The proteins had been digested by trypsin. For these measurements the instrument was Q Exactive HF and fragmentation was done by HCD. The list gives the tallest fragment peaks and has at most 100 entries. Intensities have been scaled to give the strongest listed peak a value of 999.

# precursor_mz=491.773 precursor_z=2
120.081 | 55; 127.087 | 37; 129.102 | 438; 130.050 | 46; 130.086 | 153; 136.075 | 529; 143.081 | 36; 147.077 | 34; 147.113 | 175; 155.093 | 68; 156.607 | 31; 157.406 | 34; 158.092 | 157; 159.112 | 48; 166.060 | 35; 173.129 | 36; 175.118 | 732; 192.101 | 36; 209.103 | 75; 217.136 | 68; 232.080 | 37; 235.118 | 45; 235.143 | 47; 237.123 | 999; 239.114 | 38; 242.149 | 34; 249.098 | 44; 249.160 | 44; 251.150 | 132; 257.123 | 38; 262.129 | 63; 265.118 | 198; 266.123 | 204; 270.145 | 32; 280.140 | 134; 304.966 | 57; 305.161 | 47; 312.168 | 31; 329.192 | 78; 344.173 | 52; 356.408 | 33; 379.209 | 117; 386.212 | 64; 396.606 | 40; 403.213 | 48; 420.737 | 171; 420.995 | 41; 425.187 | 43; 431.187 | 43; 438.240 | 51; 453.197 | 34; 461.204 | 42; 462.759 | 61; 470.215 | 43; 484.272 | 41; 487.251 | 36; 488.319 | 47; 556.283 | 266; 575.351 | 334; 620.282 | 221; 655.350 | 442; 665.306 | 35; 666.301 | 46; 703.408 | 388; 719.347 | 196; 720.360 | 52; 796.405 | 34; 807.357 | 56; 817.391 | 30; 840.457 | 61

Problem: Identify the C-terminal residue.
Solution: Arginine, R.

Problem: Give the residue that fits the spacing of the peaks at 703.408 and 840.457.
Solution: The distance between the peaks is 137.049, which fits the residue mass of histidine (H), 137.059.

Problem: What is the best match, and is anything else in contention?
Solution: AAHQSSLLR
Match confidence: 99%

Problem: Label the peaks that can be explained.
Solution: 175.118: y1; 703.408: y6; 575.351: y5; 420.737: y7^2; 158.092: y1-NH3; 280.140: b3; 262.129: b3-H2O; 840.457: y7; 488.319: y4; 239.114: b5-H2O^2; 143.081: b2

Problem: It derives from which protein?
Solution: Centrosome-associated protein 350 (Cep350, E9Q309), residues 1688 to 1696.